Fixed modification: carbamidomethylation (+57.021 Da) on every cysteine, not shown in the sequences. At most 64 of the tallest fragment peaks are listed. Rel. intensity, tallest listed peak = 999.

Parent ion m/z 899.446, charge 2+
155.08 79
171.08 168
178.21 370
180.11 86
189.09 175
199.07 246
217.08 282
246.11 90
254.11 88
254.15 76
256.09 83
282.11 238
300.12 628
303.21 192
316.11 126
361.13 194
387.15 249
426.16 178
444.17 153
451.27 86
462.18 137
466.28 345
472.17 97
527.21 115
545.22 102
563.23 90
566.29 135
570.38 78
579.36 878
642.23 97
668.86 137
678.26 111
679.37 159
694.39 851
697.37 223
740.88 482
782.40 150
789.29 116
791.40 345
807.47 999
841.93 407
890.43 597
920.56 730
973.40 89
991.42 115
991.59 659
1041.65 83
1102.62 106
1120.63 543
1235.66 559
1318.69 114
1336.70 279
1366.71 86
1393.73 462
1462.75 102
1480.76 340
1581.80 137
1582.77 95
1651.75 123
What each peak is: 189.09 -> a2, 199.07 -> b2-H2O, 217.08 -> b2, 246.11 -> internal-TSG, 300.12 -> b3-H2O, 303.21 -> y2, 316.11 -> internal-DEA, 361.13 -> internal-SGTD, 387.15 -> b4-H2O, 444.17 -> b5-H2O, 462.18 -> b5, 466.28 -> y3, 545.22 -> b6-H2O, 563.23 -> b6, 579.36 -> y4, 668.86 -> y11²⁺, 678.26 -> b7, 694.39 -> y5, 697.37 -> y12²⁺, 740.88 -> y13²⁺, 782.40 -> y14-H2O²⁺, 789.29 -> b8-H2O, 791.40 -> y14²⁺, 807.47 -> y6, 841.93 -> y15²⁺, 890.43 -> prec-H2O²⁺, 920.56 -> y7, 973.40 -> b10-H2O, 991.42 -> b10, 991.59 -> y8, 1102.62 -> y9-H2O, 1120.63 -> y9, 1235.66 -> y10, 1318.69 -> y11-H2O, 1336.70 -> y11, 1393.73 -> y12, 1462.75 -> y13-H2O, 1480.76 -> y13, 1581.80 -> y14
Best hit: DTTSGTDEALLDIYRK - confident
PTMs: none; Chemical formula: C76H124N20O30; Cleavages seen: 14 of 15; Neutral mass: 1796.877 Da; Order not fixed by the main ion series: R15-K16

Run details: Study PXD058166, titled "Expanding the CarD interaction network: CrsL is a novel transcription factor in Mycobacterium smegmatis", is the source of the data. The origin of the sample is Mycolicibacterium smegmatis. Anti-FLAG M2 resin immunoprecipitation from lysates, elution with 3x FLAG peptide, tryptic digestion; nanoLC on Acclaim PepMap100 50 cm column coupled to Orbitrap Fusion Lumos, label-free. The sample: material: cells; genotype: CarD-FLAG; treatment: anhydrotetracycline induction; dose: 1 ng/mL anhydrotetracycline; time: exponential phase (6 h); medium: Middlebrook 7H9 with 0.2% glycerol and 0.05% Tween 80; extract: anti-FLAG immunoprecipitation eluate. For digestion, trypsin was used. The spectra come from Orbitrap Fusion Lumos, and fragmentation was by HCD.